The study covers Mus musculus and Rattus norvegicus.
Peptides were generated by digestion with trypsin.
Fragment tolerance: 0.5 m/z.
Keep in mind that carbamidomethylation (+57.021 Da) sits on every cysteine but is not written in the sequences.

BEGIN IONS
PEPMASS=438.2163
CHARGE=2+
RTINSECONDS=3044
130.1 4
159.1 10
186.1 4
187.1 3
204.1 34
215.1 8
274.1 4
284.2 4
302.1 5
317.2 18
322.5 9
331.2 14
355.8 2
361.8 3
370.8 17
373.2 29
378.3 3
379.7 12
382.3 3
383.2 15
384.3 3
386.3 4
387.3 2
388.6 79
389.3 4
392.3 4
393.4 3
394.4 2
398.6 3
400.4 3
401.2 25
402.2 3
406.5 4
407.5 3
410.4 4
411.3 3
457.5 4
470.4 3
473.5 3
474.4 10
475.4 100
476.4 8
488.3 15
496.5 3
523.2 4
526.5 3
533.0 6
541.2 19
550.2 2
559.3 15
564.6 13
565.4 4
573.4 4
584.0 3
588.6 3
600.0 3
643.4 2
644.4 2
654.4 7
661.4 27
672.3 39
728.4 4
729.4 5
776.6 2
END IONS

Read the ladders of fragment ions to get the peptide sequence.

The precursor ion at m/z 438.2163 carries charge 2+, so its neutral mass is 874.418 Da.

y ladder, starting at 19.018 for water plus a proton, read from the C-terminus:
y2 204.1: +185.1 = tentatively A + N, or G + K/Q, order unknown
y3 317.2: +113.1 = L/I
y5 475.4: +158.2 = tentatively A + S, or G + T, order unknown
y6 661.4: +186.0 = W
Going from the last y ion to the whole peptide (MH+): 214.0 = tentatively D + V, or L/I + T, order unknown

The b ions, taken from the N-terminus, build up from a proton (1.007):
b2 215.1: +214.1 = tentatively D + V, or L/I + T, order unknown
b3 401.2: +186.1 = W
b4 488.3: +87.1 = S
b5 559.3: +71.0 = A
b6 672.3: +113.0 = L/I
b7 729.4: +57.1 = G
Final b -> MH+ less water: 128.0 = K/Q

Result: <214.1>WSALG(K/Q), incomplete where a mass is shown. L = Leu or Ile.

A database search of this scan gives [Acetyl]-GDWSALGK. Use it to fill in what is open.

[Acetyl]-GD weighs 214.059, for the gap of 214.1.
The peptide's calculated mass is 874.418 Da.

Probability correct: 99%
Peak labels: 475.4 [y5]; 388.6 [y7^2+]; 672.3 [b6]; 204.1 [y2]; 373.2 [a3]; 661.4 [y6]; 401.2 [b3]; 541.2 [b5-18]; 317.2 [y3]; 488.3 [b4]; 559.3 [b5]; 383.2 [b3-18]; 331.2 [y6^2+]; 379.7 [y7-18^2+]; 159.1 [immonium W]; 476.4 [y5 M+1]; 215.1 [b2]; 654.4 [b6-18]; 729.4 [b7]; 130.1 [y1-17]; 186.1 [y2-18]; 402.2 [b3 M+1]; 384.3 [b3-18 M+1]; 643.4 [y6-18]